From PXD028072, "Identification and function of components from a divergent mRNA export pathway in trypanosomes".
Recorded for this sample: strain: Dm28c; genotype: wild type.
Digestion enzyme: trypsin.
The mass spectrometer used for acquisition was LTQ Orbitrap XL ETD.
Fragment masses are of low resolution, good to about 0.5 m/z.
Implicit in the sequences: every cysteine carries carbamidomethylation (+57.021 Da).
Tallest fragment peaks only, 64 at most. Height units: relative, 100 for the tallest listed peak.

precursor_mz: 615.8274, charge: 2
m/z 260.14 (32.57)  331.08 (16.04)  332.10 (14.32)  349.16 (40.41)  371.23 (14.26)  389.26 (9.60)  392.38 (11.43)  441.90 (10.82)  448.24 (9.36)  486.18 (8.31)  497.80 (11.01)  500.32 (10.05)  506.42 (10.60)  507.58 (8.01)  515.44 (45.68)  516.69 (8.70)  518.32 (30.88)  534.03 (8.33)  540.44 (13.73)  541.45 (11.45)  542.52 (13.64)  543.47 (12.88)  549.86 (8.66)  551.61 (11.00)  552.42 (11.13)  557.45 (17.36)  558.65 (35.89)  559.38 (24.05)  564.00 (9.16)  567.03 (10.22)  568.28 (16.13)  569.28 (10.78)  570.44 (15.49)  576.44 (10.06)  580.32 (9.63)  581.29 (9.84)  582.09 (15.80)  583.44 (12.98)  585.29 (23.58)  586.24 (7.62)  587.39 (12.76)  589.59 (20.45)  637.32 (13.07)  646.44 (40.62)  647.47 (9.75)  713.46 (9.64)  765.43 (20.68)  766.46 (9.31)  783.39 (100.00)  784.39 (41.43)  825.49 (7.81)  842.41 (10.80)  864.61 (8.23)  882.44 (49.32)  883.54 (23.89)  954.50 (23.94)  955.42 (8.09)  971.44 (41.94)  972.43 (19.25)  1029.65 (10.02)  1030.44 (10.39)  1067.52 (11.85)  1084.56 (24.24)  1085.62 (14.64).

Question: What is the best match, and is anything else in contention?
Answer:
1. NSFVHKEELK	0.99

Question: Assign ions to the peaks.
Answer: 260.14 [y2+], 389.26 [y3+], 518.32 [y4+], 646.44 [y5+], 783.39 [y6+], 392.38 [y6++], 882.44 [y7+], 441.90 [y7++], 1029.65 [y8+], 515.44 [y8++], 558.65 [y9++], 349.16 [b3+], 448.24 [b4+], 585.29 [b5+], 713.46 [b6+], 842.41 [b7+], 971.44 [b8+], 1084.56 [b9+], 371.23 [y3-H2O+], 500.32 [y4-H2O+], 765.43 [y6-H2O+], 331.08 [b3-H2O+], 568.28 [b5-NH3+], 825.49 [b7-NH3+], 1067.52 [b9-NH3+], 586.24 [b5+ isotope], 647.47 [y5+ isotope], 784.39 [y6+ isotope], 883.54 [y7+ isotope], 972.43 [b8+ isotope], 1085.62 [b9+ isotope]

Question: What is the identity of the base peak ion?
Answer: For m/z 783.39, the assignment is y6+: the last 6 residues (HKEELK), charge 1+.